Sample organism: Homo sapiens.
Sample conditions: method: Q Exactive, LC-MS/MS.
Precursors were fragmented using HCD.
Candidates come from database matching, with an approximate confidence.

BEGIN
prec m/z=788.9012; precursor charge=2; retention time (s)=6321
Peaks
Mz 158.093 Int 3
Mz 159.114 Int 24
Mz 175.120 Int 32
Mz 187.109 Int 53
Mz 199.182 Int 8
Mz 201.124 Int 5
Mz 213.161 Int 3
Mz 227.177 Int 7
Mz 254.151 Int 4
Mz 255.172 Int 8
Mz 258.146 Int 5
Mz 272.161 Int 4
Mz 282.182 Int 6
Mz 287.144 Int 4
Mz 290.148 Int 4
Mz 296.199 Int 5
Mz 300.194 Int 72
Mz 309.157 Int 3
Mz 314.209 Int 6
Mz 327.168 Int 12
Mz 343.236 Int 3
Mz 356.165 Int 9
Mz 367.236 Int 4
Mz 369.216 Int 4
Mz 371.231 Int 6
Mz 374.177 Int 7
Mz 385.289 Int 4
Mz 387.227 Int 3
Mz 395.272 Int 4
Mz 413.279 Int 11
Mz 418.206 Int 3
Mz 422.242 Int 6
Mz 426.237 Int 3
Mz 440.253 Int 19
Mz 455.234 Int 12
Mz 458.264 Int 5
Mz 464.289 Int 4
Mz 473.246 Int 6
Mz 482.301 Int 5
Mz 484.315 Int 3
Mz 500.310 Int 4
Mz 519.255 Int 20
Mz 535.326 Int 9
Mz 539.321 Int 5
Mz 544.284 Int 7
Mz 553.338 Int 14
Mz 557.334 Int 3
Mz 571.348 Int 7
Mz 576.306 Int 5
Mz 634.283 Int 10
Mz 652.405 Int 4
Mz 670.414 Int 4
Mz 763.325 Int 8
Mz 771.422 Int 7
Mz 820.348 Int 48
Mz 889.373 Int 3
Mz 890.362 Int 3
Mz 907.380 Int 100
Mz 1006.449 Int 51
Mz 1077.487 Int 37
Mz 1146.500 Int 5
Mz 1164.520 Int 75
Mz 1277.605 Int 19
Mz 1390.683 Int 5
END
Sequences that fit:
* SVLLSAVSGEDTQDR, probability 0.99
Formula: C64H109N19O27
Matched intensity: 82%
Bonds covered: 13 of 14
Protein: Eukaryotic translation initiation factor 3 subunit A (EIF3A, Q14152)
Taxon: Homo sapiens
Precursor neutral mass: 1575.788 Da
Residues the ladder does not order: S1-V2
Fragment assignments:
907.380,y8
1164.520,y11
300.194,b3
187.109,b2
1006.449,y9
820.348,y7
1077.487,y10
175.120,y1
159.114,a2
519.255,y4
1277.605,y12
553.338,b6-18
413.279,b4
634.283,y5
199.182,int LL-28
763.325,y6
227.177,int LL
571.348,b6
282.182,b3-18
371.231,int LSAV
314.209,int LLS
482.301,b5-18
201.124,int LS
1146.500,y11-18
258.146,int SAV
1390.683,y13
296.199,int LLS-18
254.151,int LSA-18
652.405,b7-18
500.310,b5
395.272,b4-18
272.161,int LSA
290.148,y2
670.414,b7
889.373,y8-18
418.206,y3
158.093,y1-17
890.362,y8-17
213.161,int VL